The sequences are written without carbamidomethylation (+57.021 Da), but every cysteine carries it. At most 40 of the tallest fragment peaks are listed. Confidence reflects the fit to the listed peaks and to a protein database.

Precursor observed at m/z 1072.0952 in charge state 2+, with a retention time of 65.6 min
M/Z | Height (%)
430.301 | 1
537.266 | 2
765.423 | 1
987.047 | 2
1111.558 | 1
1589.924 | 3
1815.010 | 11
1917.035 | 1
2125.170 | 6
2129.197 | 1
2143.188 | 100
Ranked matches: {"GIGTPEPIAFLENFNILGLK": "low"}
Precursor neutral mass: 2142.176 Da
Matched peaks:
430.301: y4
1815.010: y16
987.047: y18++
765.423: b8
537.266: b6-H2O
2143.188: p

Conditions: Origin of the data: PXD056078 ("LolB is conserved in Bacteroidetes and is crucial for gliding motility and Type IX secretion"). Material from Flavobacterium johnsoniae was analysed. The proteins were cleaved with trypsin. Tandem mass spectra were obtained on timsTOF Pro.